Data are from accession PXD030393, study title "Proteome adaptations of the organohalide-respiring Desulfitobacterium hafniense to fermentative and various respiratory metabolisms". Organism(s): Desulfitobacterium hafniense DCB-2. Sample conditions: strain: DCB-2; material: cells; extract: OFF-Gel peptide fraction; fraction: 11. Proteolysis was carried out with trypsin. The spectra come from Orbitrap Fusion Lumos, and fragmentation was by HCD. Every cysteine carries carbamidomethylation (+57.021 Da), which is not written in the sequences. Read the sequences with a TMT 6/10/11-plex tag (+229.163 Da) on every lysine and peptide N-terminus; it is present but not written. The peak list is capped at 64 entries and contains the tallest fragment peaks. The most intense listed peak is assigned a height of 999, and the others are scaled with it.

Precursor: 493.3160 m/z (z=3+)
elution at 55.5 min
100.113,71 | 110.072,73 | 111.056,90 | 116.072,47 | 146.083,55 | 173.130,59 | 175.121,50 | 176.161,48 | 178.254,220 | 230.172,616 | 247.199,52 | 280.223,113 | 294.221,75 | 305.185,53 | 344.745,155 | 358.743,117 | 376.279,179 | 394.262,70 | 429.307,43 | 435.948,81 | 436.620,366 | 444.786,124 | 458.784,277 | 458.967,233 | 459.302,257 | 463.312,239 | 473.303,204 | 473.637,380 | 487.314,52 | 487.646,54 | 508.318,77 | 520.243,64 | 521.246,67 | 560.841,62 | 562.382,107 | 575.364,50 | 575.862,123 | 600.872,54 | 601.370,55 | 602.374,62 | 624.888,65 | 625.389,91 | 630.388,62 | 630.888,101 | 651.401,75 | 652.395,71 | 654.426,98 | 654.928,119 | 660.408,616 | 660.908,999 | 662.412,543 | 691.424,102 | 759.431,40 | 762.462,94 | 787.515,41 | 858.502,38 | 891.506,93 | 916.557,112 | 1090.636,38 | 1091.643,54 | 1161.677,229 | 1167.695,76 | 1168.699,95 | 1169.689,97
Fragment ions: y1 376.279; y2 463.312; y3 562.382; y4 691.424; y5 762.462; y6 891.506; b1^2 294.221; b2^2 358.743; b3 787.515; b3^2 394.262; b4 916.557; b4^2 458.784; b5^2 508.318; prec-18^3 487.314; prec-17^3 487.646; tag ion 230.172
Best candidate: KQ[+0.9840]AEVSK [secure, 99%]
Theoretical neutral mass: 1476.9120 Da; Mass error: +9.6 ppm; Share of listed intensity explained: 25%; Cleavages seen: 6 of 6; Taxon: Desulfitobacterium hafniense; Neutral mass: 1476.926 Da; Order not shown by the fragments: none